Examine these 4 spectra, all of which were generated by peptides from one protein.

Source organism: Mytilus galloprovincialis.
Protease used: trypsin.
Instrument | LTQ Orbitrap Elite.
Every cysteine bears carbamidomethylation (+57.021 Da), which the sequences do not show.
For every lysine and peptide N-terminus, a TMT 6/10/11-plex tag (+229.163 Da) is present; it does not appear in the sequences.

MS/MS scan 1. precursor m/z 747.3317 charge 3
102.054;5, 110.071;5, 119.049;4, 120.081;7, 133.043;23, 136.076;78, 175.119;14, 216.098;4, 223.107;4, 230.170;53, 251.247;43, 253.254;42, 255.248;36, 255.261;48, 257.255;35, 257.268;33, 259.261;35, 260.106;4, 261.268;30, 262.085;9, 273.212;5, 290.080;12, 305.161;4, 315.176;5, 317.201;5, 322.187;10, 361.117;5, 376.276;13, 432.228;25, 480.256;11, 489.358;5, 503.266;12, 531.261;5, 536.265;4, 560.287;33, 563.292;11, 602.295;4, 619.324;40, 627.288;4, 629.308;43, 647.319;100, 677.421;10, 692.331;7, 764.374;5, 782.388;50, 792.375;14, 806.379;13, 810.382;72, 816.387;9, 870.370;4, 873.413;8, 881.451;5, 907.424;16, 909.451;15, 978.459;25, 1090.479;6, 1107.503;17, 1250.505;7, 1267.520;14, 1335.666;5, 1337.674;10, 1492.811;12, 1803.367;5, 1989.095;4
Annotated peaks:
  102.054 Imm-E
  120.081 Imm-F
  133.043 Imm-C(cam)
  136.076 Imm-Y
  175.119 y1
  216.098 internal-AGS
  230.170 intact tag
  305.161 y2-NH3
  317.201 b1
  322.187 y2
  361.117 internal-CEA
  432.228 b2
  480.256 y4
  503.266 b3
  560.287 b4
  563.292 y5-CH4SO
  619.324 a5
  627.288 y5
  629.308 b5-H2O
  647.319 b5
  692.331 y6-CH4SO
  782.388 a6
  792.375 b6-H2O
  806.379 y7-CH4SO
  810.382 b6
  870.370 y7
  881.451 a7
  907.424 y8-CH4SO
  909.451 b7
  978.459 y9-CH4SO
  1107.503 y10-CH4SO
Rank 1: SDAGSYVCEATNEM[+15.9949]GTFR
Match confidence: secure

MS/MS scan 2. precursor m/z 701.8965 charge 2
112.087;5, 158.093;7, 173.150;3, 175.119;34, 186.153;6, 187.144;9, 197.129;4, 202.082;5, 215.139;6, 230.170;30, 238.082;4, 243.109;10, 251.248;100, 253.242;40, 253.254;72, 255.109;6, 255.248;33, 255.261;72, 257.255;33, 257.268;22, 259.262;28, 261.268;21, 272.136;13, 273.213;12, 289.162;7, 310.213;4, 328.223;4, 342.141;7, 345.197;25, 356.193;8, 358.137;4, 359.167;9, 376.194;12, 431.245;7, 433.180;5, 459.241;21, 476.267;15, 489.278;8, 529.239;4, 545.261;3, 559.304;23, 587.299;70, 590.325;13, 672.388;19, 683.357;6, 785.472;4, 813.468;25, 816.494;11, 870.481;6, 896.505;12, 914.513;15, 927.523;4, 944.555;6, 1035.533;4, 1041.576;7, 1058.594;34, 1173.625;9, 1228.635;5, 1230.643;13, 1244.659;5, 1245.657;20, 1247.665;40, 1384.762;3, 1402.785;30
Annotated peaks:
  112.087 Imm-R-NH3
  158.093 y1-NH3
  175.119 y1
  230.170 intact tag
  272.136 y2-NH3
  289.162 y2
  310.213 internal-LIT-H2O
  328.223 internal-LIT
  345.197 b1
  356.193 internal-NQL
  359.167 y3-NH3
  376.194 y3
  431.245 a2
  459.241 b2
  489.278 y4
  559.304 a3
  587.299 b3
  590.325 y5
  683.357 b4-NH3
  785.472 a5
  813.468 b5
  816.494 y7
  896.505 b6-H2O
  914.513 b6
  927.523 y8-NH3
  944.555 y8
  1041.576 y9-NH3
  1058.594 y9
  1402.785 precursor
Rank 1: DNQLITISNR
Match confidence: secure

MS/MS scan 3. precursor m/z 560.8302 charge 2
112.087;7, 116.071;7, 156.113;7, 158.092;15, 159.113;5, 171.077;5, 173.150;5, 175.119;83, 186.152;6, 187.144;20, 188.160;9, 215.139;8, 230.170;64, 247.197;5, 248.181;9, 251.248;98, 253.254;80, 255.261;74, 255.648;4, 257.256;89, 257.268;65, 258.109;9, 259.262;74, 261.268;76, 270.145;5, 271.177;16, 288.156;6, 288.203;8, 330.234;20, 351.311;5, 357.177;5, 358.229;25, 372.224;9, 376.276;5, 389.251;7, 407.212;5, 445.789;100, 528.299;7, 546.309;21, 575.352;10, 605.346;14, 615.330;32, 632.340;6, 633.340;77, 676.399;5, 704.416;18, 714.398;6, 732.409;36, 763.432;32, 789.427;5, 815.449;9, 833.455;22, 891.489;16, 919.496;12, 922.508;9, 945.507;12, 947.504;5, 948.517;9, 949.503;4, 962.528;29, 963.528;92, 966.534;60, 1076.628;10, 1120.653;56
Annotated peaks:
  112.087 Imm-R-NH3
  158.092 y1-NH3
  175.119 y1
  230.170 intact tag
  270.145 internal-TSV-H2O
  271.177 y2-NH3
  288.156 internal-TSV
  288.203 y2
  330.234 a1
  358.229 b1
  372.224 y3-NH3
  389.251 y3
  528.299 b3-H2O
  546.309 b3
  575.352 y5
  605.346 a4
  615.330 b4-H2O
  633.340 b4
  676.399 y6
  704.416 a5
  714.398 b5-H2O
  732.409 b5
  763.432 y7
  815.449 b6-H2O
  833.455 b6
  1120.653 precursor
Rank 1: QSTSVTLR
Match confidence: secure

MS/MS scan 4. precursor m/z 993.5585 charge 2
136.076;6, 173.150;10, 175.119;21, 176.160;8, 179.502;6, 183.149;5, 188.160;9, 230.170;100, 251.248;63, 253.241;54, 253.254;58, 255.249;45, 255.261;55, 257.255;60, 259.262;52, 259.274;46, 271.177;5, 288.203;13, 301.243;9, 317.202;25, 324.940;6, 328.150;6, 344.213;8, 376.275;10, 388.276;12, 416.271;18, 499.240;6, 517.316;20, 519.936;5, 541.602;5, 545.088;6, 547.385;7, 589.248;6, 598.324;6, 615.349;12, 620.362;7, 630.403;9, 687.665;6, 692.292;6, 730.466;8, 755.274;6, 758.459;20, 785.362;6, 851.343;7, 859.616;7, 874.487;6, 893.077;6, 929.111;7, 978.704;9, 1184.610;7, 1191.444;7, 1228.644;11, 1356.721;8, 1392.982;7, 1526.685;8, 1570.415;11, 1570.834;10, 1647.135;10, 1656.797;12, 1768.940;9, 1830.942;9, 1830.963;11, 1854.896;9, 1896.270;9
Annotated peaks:
  175.119 y1
  230.170 intact tag
  271.177 y2-NH3
  288.203 y2
  317.202 b1
  388.276 a2
  416.271 b2
  517.316 b3
  598.324 y5-NH3
  615.349 y5
  630.403 b4
  730.466 a5
  758.459 b5
  1228.644 y11
  1356.721 y12
  1570.834 y14
Rank 1: SVTLQVNIEGTPTEIR
Match confidence: secure

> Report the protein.
Obscurin-RhoGEF (MGAL_10B050380, A0A8B6D3Z8).